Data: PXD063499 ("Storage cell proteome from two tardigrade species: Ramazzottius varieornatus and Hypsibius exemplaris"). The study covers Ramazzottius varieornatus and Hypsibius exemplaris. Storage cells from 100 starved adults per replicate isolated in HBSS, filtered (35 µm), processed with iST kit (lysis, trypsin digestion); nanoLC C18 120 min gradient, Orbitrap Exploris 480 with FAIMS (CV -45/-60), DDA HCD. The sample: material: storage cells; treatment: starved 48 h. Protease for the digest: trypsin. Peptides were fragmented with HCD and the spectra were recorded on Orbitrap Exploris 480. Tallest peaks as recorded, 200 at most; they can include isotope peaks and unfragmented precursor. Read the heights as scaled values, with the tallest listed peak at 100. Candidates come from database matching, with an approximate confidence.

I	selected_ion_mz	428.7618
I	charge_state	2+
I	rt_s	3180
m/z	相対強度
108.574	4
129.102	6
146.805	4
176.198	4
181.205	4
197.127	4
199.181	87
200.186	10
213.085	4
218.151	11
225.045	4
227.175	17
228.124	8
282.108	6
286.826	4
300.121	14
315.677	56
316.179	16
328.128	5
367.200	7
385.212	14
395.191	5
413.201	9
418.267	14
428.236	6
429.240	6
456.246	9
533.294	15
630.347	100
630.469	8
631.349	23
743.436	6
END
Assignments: 129.102: y1-H2O; 199.181: a2; 200.186: a2+i; 213.085: int(PD); 218.151: y2; 227.175: b2; 282.108: int(PDS-H2O); 300.121: int(PDS); 315.677: y6(2+); 316.179: y6(2+)+i; 413.201: int(LPDS); 418.267: y4; 533.294: y5; 630.347: y6; 631.349: y6+i; 743.436: y7
Top hit: LLPDSIAK (98%)
Elemental formula: C39H69N9O12; Theoretical neutral mass: 855.5066 Da; Matched intensity: 80%; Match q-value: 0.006; Organism: Hypsibius exemplaris; Neutral mass: 855.509 Da; Order not shown by the fragments: S5-I6, A7-K8